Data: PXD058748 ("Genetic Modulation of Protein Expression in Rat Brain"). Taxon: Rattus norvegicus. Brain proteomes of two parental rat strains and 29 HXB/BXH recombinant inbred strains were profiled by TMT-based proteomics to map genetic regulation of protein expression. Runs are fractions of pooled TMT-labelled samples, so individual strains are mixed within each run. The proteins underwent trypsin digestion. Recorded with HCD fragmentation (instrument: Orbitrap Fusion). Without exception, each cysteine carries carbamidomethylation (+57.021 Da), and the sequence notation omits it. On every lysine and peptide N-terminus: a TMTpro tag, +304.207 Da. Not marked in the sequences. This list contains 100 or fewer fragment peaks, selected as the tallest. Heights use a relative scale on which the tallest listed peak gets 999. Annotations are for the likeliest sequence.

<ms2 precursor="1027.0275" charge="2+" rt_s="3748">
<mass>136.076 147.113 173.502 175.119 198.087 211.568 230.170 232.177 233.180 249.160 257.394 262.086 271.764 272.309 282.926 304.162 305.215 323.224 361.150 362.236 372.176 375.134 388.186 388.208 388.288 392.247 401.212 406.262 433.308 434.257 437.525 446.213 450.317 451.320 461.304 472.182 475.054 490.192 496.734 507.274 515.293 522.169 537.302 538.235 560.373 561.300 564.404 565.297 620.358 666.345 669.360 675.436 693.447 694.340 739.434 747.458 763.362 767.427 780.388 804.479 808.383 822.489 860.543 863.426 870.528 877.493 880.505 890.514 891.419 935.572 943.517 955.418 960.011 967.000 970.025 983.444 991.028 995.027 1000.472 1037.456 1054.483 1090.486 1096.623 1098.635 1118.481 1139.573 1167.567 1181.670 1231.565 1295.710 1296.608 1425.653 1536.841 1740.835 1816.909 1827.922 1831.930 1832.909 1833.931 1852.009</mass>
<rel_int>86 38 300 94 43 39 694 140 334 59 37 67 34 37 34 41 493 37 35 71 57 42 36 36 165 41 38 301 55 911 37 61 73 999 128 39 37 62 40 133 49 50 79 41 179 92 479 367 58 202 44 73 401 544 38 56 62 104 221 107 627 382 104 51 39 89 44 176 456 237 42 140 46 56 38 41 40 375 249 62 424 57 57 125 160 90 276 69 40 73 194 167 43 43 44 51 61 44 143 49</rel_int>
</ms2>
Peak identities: 451.320 = y1 +K; 564.404 = y2 +L; 693.447 = y3 +E; 822.489 = y4 +E; 935.572 = y5 +I; 1098.635 = y6 +Y; 434.257 = b1 +E; 565.297 = b2 +M; 694.340 = b3 +E; 808.383 = b4 +N; 955.418 = b5 +M[Oxidation]; 1118.481 = b6 +Y; 1231.565 = b7 +I; 433.308 = y1-H2O; 675.436 = y3-H2O; 804.479 = y4-H2O; 1181.670 = y7-CH4SO; 1295.710 = y8-CH4SO; 891.419 = b5-CH4SO; 1054.483 = b6-CH4SO; 1167.567 = b7-CH4SO; 1296.608 = b8-CH4SO; 1425.653 = b9-CH4SO; 406.262 = a1; 537.302 = a2; 666.345 = a3; 780.388 = a4; 1090.486 = a6; 995.027 = precursor-CH4SO 2+; 262.086 = NM[Oxidation] internal; 372.176 = IEE internal; 375.134 = MEN internal; 522.169 = MENM[Oxidation] internal; 538.235 = NM[Oxidation]YI internal; 136.076 = Imm-Y; 305.215 = cleaved tag
Best candidate: EMENM[Oxidation]YIEELK, 0.99
Modified residues: oxidation on M5 | Elemental formula: C77[13C]14H147N15[15N]4O29S2 | Mass error: -0.0 ppm | Bonds covered: 10 of 10 | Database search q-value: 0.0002 | Protein: Calcium-dependent secretion activator 1 (Cadps, Q62717) | Residues: 332-342 | Neutral mass: 2052.040 Da